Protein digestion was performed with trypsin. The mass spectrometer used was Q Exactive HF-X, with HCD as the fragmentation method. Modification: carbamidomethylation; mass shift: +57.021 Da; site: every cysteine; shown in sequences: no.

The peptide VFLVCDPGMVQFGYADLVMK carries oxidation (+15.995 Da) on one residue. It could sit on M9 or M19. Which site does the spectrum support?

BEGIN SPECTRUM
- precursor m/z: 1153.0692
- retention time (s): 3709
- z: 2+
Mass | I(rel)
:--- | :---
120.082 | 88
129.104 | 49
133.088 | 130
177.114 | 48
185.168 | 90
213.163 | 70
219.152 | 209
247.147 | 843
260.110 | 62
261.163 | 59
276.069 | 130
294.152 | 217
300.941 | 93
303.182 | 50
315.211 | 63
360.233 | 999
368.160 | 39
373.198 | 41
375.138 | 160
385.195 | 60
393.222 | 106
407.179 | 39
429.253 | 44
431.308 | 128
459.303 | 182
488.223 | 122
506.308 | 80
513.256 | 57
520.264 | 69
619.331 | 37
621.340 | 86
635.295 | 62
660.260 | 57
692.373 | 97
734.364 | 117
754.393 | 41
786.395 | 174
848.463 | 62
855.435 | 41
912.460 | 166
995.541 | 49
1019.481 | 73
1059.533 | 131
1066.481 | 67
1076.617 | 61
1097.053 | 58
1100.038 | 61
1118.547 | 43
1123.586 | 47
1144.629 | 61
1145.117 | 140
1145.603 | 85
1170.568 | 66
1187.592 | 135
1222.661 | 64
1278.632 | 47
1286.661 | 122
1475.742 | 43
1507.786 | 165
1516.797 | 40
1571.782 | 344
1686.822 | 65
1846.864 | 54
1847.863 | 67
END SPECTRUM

Placement on M19 fits y2 at 294.152, y8 at 912.460 and y10 at 1187.592; placement on M9 does not. Site = M19; peptide = VFLVCDPGMVQFGYADLVM(+15.99)K.

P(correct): 0.99
Marked peaks: b3 at 360.23, b2 at 247.15, y14 at 1571.78, y2 at 294.15, a2 at 219.15, b4 at 459.30, y14++ at 786.40, y8 at 912.46, y14-CH4SO at 1507.79, internal VCD at 375.14, y10 at 1187.59, y9 at 1059.53, internal CD at 276.07, a4 at 431.31, internal LVCD at 488.22, y11 at 1286.66, b6 at 734.36, y3 at 393.22, y6 at 692.37, internal LV-CO at 185.17, Imm-F at 120.08, y5 at 621.34, y4 at 506.31, b9 at 1019.48, internal LV at 213.16, internal FLVC at 520.26, y10-NH3 at 1170.57, y15 at 1686.82, y11-CH4SO at 1222.66, y8-CH4SO at 848.46, internal VC at 260.11, internal PGMV at 385.20, internal FL at 261.16, internal PGMVQ at 513.26, y1-H2O at 129.10, y10-CH4SO at 1123.59, b10 at 1118.55, y7 at 855.44, y14-CH4SO++ at 754.39, internal LVC at 373.20, b5 at 619.33